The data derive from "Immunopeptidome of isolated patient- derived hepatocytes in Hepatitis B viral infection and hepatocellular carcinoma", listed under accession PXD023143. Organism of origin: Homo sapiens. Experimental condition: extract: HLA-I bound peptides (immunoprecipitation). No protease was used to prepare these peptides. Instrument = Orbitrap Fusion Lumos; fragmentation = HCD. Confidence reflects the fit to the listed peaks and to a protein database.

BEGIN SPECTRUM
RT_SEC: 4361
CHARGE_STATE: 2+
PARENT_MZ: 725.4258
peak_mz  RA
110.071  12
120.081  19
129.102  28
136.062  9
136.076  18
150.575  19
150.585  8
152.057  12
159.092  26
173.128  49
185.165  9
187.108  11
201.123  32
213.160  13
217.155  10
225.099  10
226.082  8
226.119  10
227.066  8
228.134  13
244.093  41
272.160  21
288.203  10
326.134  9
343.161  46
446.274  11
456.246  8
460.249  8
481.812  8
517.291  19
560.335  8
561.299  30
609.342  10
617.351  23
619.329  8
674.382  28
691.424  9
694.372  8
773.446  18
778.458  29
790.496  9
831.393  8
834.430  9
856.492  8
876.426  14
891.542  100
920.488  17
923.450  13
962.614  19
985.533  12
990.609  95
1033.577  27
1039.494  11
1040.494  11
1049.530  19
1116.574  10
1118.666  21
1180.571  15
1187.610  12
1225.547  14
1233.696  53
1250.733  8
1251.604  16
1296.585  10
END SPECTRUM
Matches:
1. TVGPRGPLLVQDVV [0.90]
Modified residues: none; Elemental formula: C65H112N18O19; Calculated mass: 1448.8351 Da; Precursor mass error: +1.3 ppm; Share of listed intensity explained: 41%; Bond coverage: 6 of 13; Observed mass: 1448.837 Da; Order not fixed by the main ion series: T1-V2, G3-L8
Fragment ions: a2 (173.128); b2 (201.123); y2 (217.155); internal VQD (343.161); b9^2 (446.274); internal LVQD (456.246); b12^2 (617.351); b8 (778.458); b9 (891.542); a10 (962.614); b10 (990.609); b11 (1118.666); b12 (1233.696)